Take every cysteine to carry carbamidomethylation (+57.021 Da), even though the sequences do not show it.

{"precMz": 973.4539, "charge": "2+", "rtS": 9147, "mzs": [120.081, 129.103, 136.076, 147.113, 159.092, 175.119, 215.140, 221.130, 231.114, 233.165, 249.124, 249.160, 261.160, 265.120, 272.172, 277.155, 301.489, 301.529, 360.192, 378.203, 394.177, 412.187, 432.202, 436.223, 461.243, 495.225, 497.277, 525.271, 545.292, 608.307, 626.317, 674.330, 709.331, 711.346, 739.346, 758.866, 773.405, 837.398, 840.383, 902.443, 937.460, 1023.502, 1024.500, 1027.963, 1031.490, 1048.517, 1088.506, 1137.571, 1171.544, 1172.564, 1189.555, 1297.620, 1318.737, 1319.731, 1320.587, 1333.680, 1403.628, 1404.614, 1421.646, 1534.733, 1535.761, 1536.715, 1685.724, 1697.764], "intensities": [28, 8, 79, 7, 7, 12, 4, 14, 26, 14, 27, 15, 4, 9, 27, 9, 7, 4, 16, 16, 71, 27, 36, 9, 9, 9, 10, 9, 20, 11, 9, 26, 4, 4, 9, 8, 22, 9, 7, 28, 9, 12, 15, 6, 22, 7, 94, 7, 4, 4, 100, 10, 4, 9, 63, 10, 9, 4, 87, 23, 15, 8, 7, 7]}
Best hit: FTYLTMTGEEVELCPR [very strong, 99%]
Formula: C85H132N20O28S2
Error: -1.5 ppm
Matched intensity: 81%
Observed mass: 1944.893 Da
Annotation:
- 1189.56: y10
- 1088.51: y9
- 1421.65: y12
- 136.08: Y immonium
- 394.18: b3-H2O
- 1320.59: y11
- 432.20: y3
- 120.08: F immonium
- 902.44: y7
- 412.19: b3
- 272.17: y2
- 249.12: b2
- 674.33: y5
- 231.11: b2-H2O
- 1534.73: y13
- 773.41: y6
- 1031.49: y8
- 545.29: y4
- 378.20: internal TYL
- 360.19: internal TYL-H2O
- 249.16: internal YL-CO
- 221.13: a2
- 175.12: y1
- 608.31: b5-H2O
- 497.28: a4
- 277.16: internal YL
- 265.12: internal TY
- 739.35: b6-H2O
- 525.27: b4
- 1403.63: y12-H2O
- 626.32: b5
- 758.87: y13-H2O^2
- 1171.54: y10-H2O
- 215.14: internal LT
- 1404.61: y12-NH3

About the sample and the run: Experimental condition: organism: Gallus gallus; fraction: high-pH fraction 7. Protein cleavage by trypsin. MS/MS on Q Exactive, fragmentation by HCD.